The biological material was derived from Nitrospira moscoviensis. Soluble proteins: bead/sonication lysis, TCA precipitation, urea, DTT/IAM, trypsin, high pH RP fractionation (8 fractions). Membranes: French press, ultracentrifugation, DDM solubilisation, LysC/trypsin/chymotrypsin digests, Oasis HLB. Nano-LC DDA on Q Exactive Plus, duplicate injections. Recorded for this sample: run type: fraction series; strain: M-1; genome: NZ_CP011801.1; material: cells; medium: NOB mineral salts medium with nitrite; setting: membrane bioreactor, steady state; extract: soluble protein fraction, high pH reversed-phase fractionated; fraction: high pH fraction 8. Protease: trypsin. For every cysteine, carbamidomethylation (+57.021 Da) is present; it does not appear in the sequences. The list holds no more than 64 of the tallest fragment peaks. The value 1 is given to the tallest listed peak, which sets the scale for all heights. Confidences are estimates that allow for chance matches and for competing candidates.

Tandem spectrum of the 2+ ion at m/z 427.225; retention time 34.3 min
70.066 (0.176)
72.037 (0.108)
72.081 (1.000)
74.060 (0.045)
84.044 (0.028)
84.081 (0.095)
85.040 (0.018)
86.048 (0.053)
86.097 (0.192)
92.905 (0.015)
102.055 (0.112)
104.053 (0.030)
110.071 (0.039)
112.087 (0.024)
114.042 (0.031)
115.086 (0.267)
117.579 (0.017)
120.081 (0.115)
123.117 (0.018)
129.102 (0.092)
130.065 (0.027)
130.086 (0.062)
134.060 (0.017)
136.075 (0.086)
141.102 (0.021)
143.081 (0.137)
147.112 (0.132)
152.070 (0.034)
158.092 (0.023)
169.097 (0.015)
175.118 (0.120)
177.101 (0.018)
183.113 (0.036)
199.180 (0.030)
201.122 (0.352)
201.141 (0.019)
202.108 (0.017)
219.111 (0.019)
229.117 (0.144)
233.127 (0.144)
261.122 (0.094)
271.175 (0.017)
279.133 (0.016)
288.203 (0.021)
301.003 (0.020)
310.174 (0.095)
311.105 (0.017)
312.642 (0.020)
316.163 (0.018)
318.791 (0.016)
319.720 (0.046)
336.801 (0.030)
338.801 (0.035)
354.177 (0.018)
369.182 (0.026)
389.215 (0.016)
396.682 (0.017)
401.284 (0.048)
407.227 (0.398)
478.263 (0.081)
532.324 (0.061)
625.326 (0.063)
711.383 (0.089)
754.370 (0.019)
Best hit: VEFAPYK, high
Modified residues: none
Elemental formula: C42H60N8O11
Calculated mass: 852.4382 Da
Cleavages seen: 6 of 6
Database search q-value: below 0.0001
Source protein: Uncharacterized protein (NITMOv2_1154, A0A0K2G9G9)
Position in protein: 221-227
Taxon: Nitrospira moscoviensis
Order not shown by the fragments: none
Marked peaks:
70.066	immonium P
72.081	immonium V
84.044	immonium E-H2O
84.081	immonium K-NH3
102.055	immonium E
120.081	immonium F
129.102	y1-H2O
130.086	y1-NH3
136.075	immonium Y
141.102	int AP-CO
147.112	y1
169.097	int AP
201.122	a2
219.111	int FA
229.117	b2
233.127	int PY-CO
261.122	int PY
310.174	y2
316.163	int FAP
389.215	y3-H2O
407.227	y3
478.263	y4
625.326	y5
754.370	y6